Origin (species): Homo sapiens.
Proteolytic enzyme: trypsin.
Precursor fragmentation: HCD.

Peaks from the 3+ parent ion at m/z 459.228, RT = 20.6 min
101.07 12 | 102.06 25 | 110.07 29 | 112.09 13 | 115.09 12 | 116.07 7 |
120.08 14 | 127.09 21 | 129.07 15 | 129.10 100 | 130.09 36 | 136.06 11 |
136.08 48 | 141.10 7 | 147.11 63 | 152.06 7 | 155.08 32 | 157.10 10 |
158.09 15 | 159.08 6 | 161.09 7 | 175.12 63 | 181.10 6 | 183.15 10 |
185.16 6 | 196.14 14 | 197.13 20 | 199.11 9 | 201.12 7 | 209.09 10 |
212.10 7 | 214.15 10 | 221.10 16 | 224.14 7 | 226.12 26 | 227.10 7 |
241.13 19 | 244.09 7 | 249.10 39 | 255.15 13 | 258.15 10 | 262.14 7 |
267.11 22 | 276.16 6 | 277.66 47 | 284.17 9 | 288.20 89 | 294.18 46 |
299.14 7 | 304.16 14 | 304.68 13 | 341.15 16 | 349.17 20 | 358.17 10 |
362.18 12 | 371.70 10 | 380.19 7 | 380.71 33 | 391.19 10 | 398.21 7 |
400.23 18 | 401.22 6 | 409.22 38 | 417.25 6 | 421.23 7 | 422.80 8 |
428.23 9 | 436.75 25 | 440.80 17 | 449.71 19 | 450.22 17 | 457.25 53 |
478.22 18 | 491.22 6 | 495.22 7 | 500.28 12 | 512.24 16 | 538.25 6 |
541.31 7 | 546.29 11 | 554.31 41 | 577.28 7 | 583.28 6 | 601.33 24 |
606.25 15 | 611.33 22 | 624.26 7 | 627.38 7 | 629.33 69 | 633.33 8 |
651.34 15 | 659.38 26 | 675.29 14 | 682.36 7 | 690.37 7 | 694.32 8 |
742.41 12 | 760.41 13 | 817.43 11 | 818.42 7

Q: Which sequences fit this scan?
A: GPAPQDQAGPGGAPR [firm, 99%]

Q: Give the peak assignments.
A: 175.12 -> y1, 457.25 -> y5, 277.66 -> y6 2+, 554.31 -> y6, 155.08 -> b2, 226.12 -> b3, 611.33 -> y7, 127.09 -> a2, 400.23 -> y4, 341.15 -> internal PQD, 158.09 -> y1-NH3, 255.15 -> y2-NH3, 112.09 -> R-NH3 immonium, 101.07 -> Q immonium, 694.32 -> b7, 380.19 -> internal PGGAP, 212.10 -> internal GPG, 682.36 -> y8